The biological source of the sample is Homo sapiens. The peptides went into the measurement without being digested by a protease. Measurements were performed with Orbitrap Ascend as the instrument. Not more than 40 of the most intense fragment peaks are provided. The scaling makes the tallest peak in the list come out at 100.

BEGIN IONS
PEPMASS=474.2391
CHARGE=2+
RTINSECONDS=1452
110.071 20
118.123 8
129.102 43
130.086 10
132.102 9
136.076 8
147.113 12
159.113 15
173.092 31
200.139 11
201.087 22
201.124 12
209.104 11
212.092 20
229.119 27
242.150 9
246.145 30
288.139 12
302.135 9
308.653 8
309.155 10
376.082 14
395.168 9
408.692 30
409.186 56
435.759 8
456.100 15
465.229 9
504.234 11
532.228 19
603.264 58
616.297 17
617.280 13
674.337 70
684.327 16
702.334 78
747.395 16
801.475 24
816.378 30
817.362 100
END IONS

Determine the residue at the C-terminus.
It is leucine or isoleucine (L/I).

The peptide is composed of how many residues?
9 residues.

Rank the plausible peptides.
AEGHHAVNI
Confidence in the match: 99%
Other candidates: -

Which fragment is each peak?
132.102 (y1 +I), 246.145 (y2 +N), 747.395 (y7), 201.087 (b2 +AE), 395.168 (b4 +GH), 532.228 (b5 +H), 603.264 (b6 +A), 302.135 (b6 2+), 702.334 (b7 +V), 816.378 (b8 +N), 408.692 (b8 2+), 229.119 (y2-NH3), 684.327 (b7-H2O), 173.092 (a2), 504.234 (a5), 674.337 (a7), 465.229 (precursor-H2O 2+), 209.104 (internal HA), 110.071 (H immonium)

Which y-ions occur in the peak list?
y1, y2 and y7.